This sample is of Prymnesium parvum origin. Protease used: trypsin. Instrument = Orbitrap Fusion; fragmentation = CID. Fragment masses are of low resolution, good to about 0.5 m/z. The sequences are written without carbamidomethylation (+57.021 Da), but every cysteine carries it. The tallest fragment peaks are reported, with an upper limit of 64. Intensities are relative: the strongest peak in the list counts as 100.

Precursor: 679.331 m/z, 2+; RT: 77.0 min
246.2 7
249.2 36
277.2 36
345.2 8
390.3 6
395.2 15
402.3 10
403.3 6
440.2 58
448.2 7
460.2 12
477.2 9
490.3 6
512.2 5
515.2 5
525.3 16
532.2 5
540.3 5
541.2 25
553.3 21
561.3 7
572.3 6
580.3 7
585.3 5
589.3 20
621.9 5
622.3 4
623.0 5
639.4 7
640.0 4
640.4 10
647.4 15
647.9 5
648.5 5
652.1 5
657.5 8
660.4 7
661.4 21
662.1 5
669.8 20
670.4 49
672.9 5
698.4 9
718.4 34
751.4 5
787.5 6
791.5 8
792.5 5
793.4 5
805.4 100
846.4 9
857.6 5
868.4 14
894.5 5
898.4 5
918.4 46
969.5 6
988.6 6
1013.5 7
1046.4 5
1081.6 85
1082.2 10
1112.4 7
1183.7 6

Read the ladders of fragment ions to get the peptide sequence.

For the precursor at m/z 679.331 in charge state 2+, the neutral mass is 1356.647 Da.

The y ions, taken from the C-terminus, build up from water plus a proton (19.018):
y2 246.2: +227.2 = a gap that could be A + R, or K/Q + V, or L/I + N
y3 345.2: +99.0 = V
y4 460.2: +115.0 = D
y5 589.3: +129.1 = E
y6 718.4: +129.1 = E
y7 805.4: +87.0 = S
y8 918.4: +113.0 = L/I
y9 1081.6: +163.2 = Y
Gap from the last y ion to MH+: 276.1 = a gap that could be E + F, or E + M(+15.99), or L/I + Y

b ladder as read from the N-terminus, with a proton (1.007) as the base:
b2 277.2: +276.2 = a gap that could be E + F, or E + M(+15.99), or L/I + Y
b3 440.2: +163.0 = Y
b4 553.3: +113.1 = L/I
b5 640.4: +87.1 = S
b7 898.4: +258.0 = a mass that would fit E + E
b8 1013.5: +115.1 = D
b9 1112.4: +98.9 = V
b10 1183.7: +71.3 = A
Step from the final b ion to the whole peptide (MH+ - H2O): 155.9 = R

These steps get as far as <276.2>YLSEEDVAR, leaving the gaps open. Any L could be I.

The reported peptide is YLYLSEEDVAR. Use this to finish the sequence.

- YL: calculated 276.147, observed 276.2
Total: 1356.656 Da calculated, 1356.647 Da from the precursor.

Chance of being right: 0.99
Peak identities:
246.2 y2
249.2 a2
277.2 b2
345.2 y3
440.2 b3
460.2 y4
525.3 a4
541.2 y9^2
553.3 b4
572.3 y5-17
589.3 y5
622.3 b5-18
640.4 b5
670.4 precursor-18^2
718.4 y6
751.4 b6-18
805.4 y7
898.4 b7
918.4 y8
1013.5 b8
1081.6 y9
1112.4 b9
1183.7 b10